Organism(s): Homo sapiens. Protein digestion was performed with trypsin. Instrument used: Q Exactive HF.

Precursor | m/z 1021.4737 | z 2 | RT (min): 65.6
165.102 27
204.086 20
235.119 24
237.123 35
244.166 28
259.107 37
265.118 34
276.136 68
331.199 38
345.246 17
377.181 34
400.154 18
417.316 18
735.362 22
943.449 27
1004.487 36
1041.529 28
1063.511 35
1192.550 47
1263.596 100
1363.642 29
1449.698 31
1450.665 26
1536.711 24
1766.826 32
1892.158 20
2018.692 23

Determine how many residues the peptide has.
Number of residues: 18.

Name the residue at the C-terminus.
Lysine (K).

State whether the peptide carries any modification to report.
No, none.

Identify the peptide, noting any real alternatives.
FQTESSVAEQEAEFQSPK
Estimated confidence: almost certain, 99%

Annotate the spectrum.
244.166 = y2, 259.107 = b2-NH3, 276.136 = b2, 331.199 = y3, 377.181 = b3, 735.362 = y6, 1063.511 = y9, 1192.550 = y10, 1263.596 = y11, 1449.698 = y13, 1536.711 = y14, 1766.826 = y16

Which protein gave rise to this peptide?
Inter-alpha-trypsin inhibitor heavy chain H4 (ITIH4, Q14624), residues 520 to 537.